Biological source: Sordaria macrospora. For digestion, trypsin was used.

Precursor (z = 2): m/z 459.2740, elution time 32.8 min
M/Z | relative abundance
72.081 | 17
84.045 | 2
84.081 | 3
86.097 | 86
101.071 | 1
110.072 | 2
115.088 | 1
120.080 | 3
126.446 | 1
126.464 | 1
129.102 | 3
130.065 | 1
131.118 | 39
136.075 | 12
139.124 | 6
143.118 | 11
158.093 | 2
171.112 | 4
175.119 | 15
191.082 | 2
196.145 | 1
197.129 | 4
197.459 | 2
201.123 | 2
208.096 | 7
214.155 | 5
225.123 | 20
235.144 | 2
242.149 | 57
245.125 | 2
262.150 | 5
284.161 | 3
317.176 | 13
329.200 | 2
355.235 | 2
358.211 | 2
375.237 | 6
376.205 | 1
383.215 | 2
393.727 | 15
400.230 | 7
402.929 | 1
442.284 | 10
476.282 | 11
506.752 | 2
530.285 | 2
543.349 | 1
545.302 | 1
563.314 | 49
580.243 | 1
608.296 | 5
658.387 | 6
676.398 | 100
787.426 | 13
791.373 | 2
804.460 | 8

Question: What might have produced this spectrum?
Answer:
1. LQLSTLSR (very high, 99%)

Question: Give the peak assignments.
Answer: 676.40 y6 | 86.10 immonium L/I | 242.15 b2 | 563.31 y5 | 225.12 b2-NH3 | 393.73 y7-H2O²⁺ | 175.12 y1 | 787.43 y7-NH3 | 476.28 y4 | 804.46 y7 | 375.24 y3 | 658.39 y6-H2O | 214.16 a2 | 262.15 y2 | 84.05 immonium Q-NH3 | 245.13 y2-NH3 | 358.21 y3-NH3 | 355.24 b3 | 158.09 y1-NH3 | 201.12 int. LS | 101.07 immonium Q | 545.30 y5-H2O